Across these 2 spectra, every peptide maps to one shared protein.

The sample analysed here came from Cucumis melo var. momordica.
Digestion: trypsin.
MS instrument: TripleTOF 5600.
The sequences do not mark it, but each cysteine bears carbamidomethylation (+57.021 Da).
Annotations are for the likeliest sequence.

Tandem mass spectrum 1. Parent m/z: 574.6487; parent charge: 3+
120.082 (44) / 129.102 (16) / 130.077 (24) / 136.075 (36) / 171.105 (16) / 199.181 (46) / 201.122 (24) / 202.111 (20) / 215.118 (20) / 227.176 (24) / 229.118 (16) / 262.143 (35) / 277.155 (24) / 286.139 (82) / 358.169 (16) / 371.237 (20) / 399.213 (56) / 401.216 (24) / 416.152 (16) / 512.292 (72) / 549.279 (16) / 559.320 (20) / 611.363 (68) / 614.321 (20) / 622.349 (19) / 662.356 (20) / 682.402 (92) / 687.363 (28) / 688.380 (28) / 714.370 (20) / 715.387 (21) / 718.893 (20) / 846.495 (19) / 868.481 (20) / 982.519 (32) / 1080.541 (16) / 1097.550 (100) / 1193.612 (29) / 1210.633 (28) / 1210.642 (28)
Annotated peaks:
ion	m/z
y3	399.21
y4	512.29
y5	611.36
y6	682.40
y7	868.48
y8	982.52
y9	1097.55
y9^2	549.28
y10	1210.63
y11^2	662.36
y12^2	718.89
b3	286.14
b11	1210.64
y9-NH3	1080.54
b11-NH3	1193.61
IL-CO internal	199.18
DI-CO internal	201.12
IL internal	227.18
DI internal	229.12
Best candidate: GDILLIDNWAVLHSR
Confidence: 0.99

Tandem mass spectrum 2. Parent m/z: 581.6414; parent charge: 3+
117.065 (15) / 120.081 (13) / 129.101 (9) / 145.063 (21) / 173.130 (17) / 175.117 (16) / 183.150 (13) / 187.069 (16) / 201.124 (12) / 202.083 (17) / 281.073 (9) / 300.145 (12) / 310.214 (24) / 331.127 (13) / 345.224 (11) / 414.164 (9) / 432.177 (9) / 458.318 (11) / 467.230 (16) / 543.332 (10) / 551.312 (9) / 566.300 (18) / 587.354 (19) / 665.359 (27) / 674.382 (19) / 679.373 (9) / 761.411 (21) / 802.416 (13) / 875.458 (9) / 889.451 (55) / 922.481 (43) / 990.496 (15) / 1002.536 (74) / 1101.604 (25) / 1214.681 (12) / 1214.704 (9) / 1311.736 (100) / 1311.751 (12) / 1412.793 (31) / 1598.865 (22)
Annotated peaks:
ion	m/z
y1	175.12
y3	467.23
y4	566.30
y5	665.36
y6	802.42
y7	889.45
y8	1002.54
y9	1101.60
y9^2	551.31
y10	1214.68
y11	1311.74
y12	1412.79
y14	1598.87
b2	145.06
b3	202.08
b4	331.13
b5	432.18
b5-H2O	414.16
a2	117.07
LS-CO internal	173.13
LS internal	201.12
PIV internal	310.21
Best candidate: SGGETPIVLSHVVYER
Confidence: 0.99

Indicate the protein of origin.
Clavaminate synthase-like protein (E5676_scaffold347G00420, A0A5A7V0W2).

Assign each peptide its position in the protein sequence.
SGGETPIVLSHVVYER (138-153), GDILLIDNWAVLHSR (295-309).

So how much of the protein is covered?
31/324 residues (10%).